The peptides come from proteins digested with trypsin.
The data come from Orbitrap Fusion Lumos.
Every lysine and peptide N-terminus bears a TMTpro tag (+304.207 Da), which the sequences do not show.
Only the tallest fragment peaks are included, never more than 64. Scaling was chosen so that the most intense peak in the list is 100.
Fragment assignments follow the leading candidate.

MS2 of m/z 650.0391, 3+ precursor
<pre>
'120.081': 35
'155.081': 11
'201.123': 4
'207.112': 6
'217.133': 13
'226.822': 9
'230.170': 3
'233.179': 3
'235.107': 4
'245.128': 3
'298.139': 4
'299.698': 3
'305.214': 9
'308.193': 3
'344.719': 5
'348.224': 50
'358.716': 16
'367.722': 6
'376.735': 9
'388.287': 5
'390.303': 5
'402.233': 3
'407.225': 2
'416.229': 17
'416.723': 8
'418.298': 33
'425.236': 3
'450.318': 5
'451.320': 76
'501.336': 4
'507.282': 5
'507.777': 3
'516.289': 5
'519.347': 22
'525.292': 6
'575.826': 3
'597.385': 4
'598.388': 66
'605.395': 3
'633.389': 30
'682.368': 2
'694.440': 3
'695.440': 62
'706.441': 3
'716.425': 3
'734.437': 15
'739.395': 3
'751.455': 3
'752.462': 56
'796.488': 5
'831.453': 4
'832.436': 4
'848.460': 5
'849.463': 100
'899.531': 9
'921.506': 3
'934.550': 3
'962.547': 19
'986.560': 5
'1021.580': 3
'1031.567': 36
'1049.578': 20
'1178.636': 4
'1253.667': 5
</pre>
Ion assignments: 120.081 = imm(F), 155.081 = GP internal, 201.123 = LS internal, 207.112 = SF-28 internal, 217.133 = PF-28 internal, 235.107 = SF internal, 245.128 = PF internal, 299.698 = y_2^2, 305.214 = tag ion, 348.224 = y_3^2, 376.735 = y_4^2, 390.303 = a_1, 418.298 = b_1, 451.320 = y_1, 501.336 = b_2-18, 519.347 = b_2, 598.388 = y_2, 605.395 = a_3, 633.389 = b_3, 695.440 = y_3, 706.441 = a_4, 716.425 = b_4-18, 734.437 = b_4, 752.462 = y_4, 831.453 = b_5-18, 832.436 = b_5-17, 849.463 = b_5, 899.531 = y_5, 934.550 = a_6, 962.547 = b_6, 986.560 = y_6, 1021.580 = a_7, 1031.567 = b_7-18, 1049.578 = b_7, 1178.636 = b_8-18, 1253.667 = b_9
Likeliest peptide: LTNTDLSFGPFK, 0.99
Modifications: only the fixed ones; Elemental formula: C78[13C]14H144N16[15N]4O25; Intensity explained: 84%; Cleavages seen: 11 of 11; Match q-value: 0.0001; Precursor neutral mass: 1947.095 Da; Order not fixed by the main ion series: none